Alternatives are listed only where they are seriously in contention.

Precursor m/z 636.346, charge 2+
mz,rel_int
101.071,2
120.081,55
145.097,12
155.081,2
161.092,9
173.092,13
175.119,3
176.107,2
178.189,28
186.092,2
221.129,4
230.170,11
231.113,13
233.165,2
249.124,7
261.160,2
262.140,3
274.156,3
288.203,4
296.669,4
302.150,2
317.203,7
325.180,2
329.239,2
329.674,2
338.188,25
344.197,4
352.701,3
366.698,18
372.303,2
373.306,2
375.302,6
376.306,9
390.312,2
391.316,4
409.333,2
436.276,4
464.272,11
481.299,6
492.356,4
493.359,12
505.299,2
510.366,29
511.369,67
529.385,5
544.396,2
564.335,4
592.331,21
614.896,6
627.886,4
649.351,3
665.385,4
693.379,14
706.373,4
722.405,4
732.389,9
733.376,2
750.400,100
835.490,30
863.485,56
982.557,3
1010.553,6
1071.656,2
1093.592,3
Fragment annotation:
Q immonium: 101.071
F immonium: 120.081
internal-TA-CO: 145.097
internal-TA-H2O: 155.081
y2: 161.092
internal-TA: 173.092
internal-FT-CO: 221.129
intact tag: 230.170
internal-FT-H2O: 231.113
internal-LF-CO: 233.165
internal-FT: 249.124
internal-LF: 261.160
y3: 262.140
b1: 317.203
a2: 436.276
b2: 464.272
a3: 564.335
b3: 592.331
a4: 665.385
b4: 693.379
a5: 722.405
b5-H2O: 732.389
b5-NH3: 733.376
b5: 750.400
a6: 835.490
b6: 863.485
a7: 982.557
b7: 1010.553
b8-H2O: 1093.592
Proposed peptide: [TMT6plex]-SFQTGLFTAA
Confidence: 99%
Mods: a TMT 6/10/11-plex tag on the N-terminus
Molecular formula: C56[13C]4H91N12[15N]O17
Matched intensity: 60%
From protein: Vitamin K-dependent protein S (PROS1, P07225)
Measured neutral mass: 1270.677 Da
Residues whose order the peaks leave open: none

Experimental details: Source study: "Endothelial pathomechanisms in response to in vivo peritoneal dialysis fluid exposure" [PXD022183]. Sample origin: Homo sapiens. Digest: trypsin. Instrument used: Q Exactive. Fragmentation used: HCD.